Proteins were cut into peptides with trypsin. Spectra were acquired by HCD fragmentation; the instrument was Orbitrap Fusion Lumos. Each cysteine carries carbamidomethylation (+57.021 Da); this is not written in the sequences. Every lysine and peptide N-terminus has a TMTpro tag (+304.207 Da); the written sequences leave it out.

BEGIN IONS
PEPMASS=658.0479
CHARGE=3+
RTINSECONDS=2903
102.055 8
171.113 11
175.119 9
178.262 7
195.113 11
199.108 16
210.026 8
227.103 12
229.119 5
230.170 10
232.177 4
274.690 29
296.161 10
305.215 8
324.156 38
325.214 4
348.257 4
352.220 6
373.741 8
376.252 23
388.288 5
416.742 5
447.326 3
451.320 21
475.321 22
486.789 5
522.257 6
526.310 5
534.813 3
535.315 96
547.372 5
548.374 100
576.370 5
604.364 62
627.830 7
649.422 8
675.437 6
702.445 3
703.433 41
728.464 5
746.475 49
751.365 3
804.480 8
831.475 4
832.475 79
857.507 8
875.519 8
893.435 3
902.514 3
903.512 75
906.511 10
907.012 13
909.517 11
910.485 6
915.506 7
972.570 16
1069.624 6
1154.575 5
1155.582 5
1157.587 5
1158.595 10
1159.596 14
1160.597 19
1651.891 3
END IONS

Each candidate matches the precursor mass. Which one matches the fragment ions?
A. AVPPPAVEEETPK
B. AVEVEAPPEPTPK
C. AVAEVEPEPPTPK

(B)
Tally of matched b and y ions: 7 for A, 18 for B and 14 for C.

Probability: 0.99
Interpreted peaks: 102.055 = imm E; 171.113 = internal PT-CO; 195.113 = internal PP; 199.108 = internal PT; 227.103 = internal PE; 229.119 = internal VE; 274.690 = y2²⁺; 296.161 = internal PTP; 305.215 = whole tag; 324.156 = internal PPE; 325.214 = y3²⁺; 348.257 = a1; 373.741 = y4²⁺; 376.252 = b1; 447.326 = a2; 451.320 = y1; 475.321 = b2; 486.789 = y6²⁺; 522.257 = internal PPEPT; 526.310 = y7-H2O²⁺; 535.315 = y7²⁺; 548.374 = y2; 576.370 = a3; 604.364 = b3; 649.422 = y3; 675.437 = a4; 703.433 = b4; 728.464 = y4-H2O; 746.475 = y4; 804.480 = a5; 832.475 = b5; 857.507 = y5-H2O; 875.519 = y5; 903.512 = b6; 972.570 = y6; 1069.624 = y7